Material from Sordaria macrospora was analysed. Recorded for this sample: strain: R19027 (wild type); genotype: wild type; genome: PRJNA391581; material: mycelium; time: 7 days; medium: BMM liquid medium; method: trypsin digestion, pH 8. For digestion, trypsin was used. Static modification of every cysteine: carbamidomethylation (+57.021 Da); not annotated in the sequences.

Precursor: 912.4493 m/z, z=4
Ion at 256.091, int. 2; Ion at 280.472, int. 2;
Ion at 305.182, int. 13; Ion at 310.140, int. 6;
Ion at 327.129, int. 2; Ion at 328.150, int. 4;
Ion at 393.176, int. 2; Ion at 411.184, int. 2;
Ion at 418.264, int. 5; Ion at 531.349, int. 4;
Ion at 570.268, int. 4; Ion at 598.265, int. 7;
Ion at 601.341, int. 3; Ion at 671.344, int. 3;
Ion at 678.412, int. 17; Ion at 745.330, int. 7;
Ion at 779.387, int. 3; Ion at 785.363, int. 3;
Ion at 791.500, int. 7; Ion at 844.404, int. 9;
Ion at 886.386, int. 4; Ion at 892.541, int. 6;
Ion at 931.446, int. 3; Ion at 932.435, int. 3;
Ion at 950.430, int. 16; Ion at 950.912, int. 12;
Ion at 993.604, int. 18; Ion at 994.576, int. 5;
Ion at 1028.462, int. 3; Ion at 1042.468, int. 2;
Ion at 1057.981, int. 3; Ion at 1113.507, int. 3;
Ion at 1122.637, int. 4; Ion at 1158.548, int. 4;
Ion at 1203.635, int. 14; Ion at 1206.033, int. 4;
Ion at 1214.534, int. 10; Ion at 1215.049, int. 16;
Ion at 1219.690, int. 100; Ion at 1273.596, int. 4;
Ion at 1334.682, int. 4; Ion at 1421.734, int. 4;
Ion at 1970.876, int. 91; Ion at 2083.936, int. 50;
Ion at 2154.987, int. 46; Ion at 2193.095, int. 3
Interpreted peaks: 305.18 [y3]; 310.14 [int. PET-H2O]; 328.15 [int. PET]; 418.26 [y4]; 531.35 [y5]; 570.27 [a5]; 598.27 [b5]; 601.34 [y11-H2O++]; 678.41 [y6]; 745.33 [b6]; 791.50 [y7]; 844.40 [b7]; 892.54 [y8]; 931.45 [b8]; 950.43 [b17++]; 993.60 [y9]; 1028.46 [b9-NH3]; 1042.47 [b19++]; 1113.51 [b21++]; 1122.64 [y10]; 1158.55 [b10]; 1206.03 [b23-NH3++]; 1214.53 [b23++]; 1219.69 [y11]; 1273.60 [b11]; 1421.73 [y13]; 1970.88 [b18]; 2083.94 [b19]; 2154.99 [b20]
Assignment: DMTLHFVSNIDGTHMAEALAASDPETTLFLIASK [very strong, 99%]
Modifications: none | Chemical formula: C160H252N40O53S2 | Precursor error: -0.4 ppm | Bond coverage: 20 of 33 | Protein: Glucose-6-phosphate isomerase (SMACR_00816, A0A8S9A3C7) | Position in protein: 190-223 | Taxon: Sordaria macrospora